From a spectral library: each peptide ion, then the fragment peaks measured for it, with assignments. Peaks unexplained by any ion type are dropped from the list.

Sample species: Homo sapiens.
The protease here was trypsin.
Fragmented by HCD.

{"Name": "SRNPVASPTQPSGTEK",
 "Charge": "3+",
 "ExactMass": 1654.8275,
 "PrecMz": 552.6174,
 "peakList": [[129.103,17,"y1-H2O"],[130.087,8,"y1-NH3"],[147.113,13,"y1"],[157.097,4,"int SP-CO"],[171.113,7,"int VA"],[181.097,8,"int PT-H2O"],[185.092,5,"int SP"],[199.108,9,"int PT"],[212.103,6,"int NP"],[227.117,4,"b2-NH3"],[230.114,3,"int TQ"],[244.141,4,"b2"],[258.145,5,"y2-H2O"],[276.156,4,"y2"],[309.156,10,"int PTQ-H2O"],[327.166,8,"int PTQ"],[343.162,4,"int PSGT"],[358.184,32,"b3"],[434.226,7,"y4"],[472.205,7,"int PSGTE"],[521.256,11,"y5"],[526.310,7,"a5"],[554.306,20,"b5"],[597.347,10,"a6"],[600.300,8,"y6-H2O"],[618.310,100,"y6"],[625.342,37,"b6"],[684.380,14,"a7"],[694.363,18,"b7-H2O"],[712.374,54,"b7"],[728.357,7,"y7-H2O"],[729.344,19,"y7-NH3"],[746.371,8,"y7"],[847.417,13,"y8"],[892.467,8,"b9-H2O"],[910.473,5,"b9"],[926.454,5,"y9-H2O"],[944.470,14,"y9"],[1031.510,4,"y10"],[1038.542,4,"b10"],[1102.536,6,"y11"]]}
Posterior probability: 99%